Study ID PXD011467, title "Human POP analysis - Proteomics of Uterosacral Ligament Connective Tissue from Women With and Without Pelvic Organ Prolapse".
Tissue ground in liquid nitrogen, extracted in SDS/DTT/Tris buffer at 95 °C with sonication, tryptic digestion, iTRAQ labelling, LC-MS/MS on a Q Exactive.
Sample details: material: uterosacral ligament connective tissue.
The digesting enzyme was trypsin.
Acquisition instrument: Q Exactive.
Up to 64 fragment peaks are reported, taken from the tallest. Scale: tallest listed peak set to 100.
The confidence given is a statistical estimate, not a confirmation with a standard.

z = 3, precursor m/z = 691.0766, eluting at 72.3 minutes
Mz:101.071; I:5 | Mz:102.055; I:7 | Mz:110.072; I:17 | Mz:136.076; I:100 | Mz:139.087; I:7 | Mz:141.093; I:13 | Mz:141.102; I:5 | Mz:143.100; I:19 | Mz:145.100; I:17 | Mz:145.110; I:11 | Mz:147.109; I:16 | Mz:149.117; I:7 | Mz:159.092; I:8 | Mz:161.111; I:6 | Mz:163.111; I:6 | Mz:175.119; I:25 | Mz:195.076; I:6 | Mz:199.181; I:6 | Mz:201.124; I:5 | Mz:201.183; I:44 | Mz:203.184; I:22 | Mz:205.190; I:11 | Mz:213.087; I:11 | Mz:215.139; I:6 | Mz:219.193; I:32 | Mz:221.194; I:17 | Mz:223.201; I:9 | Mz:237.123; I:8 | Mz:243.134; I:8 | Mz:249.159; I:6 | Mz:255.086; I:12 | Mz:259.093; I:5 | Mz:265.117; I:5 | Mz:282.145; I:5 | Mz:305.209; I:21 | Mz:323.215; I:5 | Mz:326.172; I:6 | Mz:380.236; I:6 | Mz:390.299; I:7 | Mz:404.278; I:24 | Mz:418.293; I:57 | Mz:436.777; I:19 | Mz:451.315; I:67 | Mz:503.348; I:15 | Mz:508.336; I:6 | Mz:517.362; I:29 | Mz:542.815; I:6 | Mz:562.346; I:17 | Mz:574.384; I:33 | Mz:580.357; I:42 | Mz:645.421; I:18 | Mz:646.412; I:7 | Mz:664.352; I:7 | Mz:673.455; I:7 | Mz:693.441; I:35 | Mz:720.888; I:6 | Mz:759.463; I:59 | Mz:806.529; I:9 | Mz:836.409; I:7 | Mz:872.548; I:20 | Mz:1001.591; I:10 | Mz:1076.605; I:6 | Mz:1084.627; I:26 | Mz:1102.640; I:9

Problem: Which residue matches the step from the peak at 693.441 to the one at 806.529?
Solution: With a residue mass of 113.084, leucine or isoleucine (L/I) matches the gap of 113.088.

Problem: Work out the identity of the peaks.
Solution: y1 +K[+304.2054] (451.315) | y2 +E (580.357) | y3 +L (693.441) | y4 +L (806.529) | b1 +[+304.2054]-I (418.293) | b2 +V (517.362) | b3 +G (574.384) | b4 +A (645.421) | b5 +N (759.463) | b6 +I (872.548) | b7 +E (1001.591) | b8 +T (1102.640) | y2-H2O (562.346) | b8-H2O (1084.627) | a1 (390.299) | int(IE-CO) (215.139) | int(TY-CO) (237.123) | int(IE) (243.134) | int(TY) (265.117) | Imm-E (102.055) | Imm-Y (136.076) | whole tag (305.209)

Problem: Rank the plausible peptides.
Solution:
- [+304.2054]-IVGANIETYLLEK[+304.2054] (confident, 99%)

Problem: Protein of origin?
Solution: Myosin-10 (MYH10, P35580), residues 256 to 268 (not unique: other genes encoding it, 3).